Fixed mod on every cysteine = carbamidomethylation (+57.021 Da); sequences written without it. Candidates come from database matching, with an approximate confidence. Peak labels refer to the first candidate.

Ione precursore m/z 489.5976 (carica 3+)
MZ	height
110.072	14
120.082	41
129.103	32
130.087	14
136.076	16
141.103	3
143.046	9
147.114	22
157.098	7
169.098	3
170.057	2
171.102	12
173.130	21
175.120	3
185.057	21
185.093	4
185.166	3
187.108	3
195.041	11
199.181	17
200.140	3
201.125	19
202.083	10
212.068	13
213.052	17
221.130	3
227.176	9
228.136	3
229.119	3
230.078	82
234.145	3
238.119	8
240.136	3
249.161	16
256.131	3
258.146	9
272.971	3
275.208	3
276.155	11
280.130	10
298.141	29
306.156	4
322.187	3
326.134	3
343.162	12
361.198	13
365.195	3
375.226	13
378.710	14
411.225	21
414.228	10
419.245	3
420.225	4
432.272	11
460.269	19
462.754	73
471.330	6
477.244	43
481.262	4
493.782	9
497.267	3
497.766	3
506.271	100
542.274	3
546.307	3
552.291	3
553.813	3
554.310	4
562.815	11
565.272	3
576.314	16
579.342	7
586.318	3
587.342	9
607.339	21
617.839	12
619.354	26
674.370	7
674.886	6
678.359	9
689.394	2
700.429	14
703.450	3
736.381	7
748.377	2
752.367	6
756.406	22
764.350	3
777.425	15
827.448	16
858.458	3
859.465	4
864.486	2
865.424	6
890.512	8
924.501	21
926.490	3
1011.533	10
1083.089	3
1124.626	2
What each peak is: 147.114 y1 +K | 276.155 y2 +E | 375.226 y3 +V | 506.271 y4 +M | 619.354 y5 +I | 756.406 y6 +H | 378.710 y6++ | 827.448 y7 +A | 414.228 y7++ | 924.501 y8 +P | 462.754 y8++ | 1011.533 y9 +S | 1124.626 y10 +L | 562.815 y10++ | 230.078 b2 +N(+0.98)N | 343.162 b3 +L | 481.262 b9++ | 129.103 y1-H2O | 130.087 y1-NH3 | 258.146 y2-H2O | 497.267 y9-H2O++ | 553.813 y10-H2O++ | 212.068 b2-H2O | 213.052 b2-NH3 | 326.134 b3-NH3 | 202.083 a2 | 141.103 internal PA-CO | 157.098 internal SP-CO | 169.098 internal PA | 173.130 internal LS-CO | 185.093 internal SP | 199.181 internal LL-CO | 200.140 internal NL-CO | 201.125 internal LS | 227.176 internal LL | 228.136 internal NL | 229.119 internal VE | 238.119 internal SPA-H2O | 256.131 internal SPA | 306.156 internal PAH | 322.187 internal AHI | 419.245 internal PAHI | 110.072 immonium H | 497.766 y9-H2O++ M+1 | 554.310 y10-H2O++ M+1
Peptide call: N(+0.98)NLLSPAHIMVEK - 65% or NN(+0.98)LLSPAHIMVEK - 35%
Organism: Homo sapiens

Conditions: The sample was obtained from Homo sapiens. Protein digestion was performed with trypsin. Peptides were fragmented with HCD.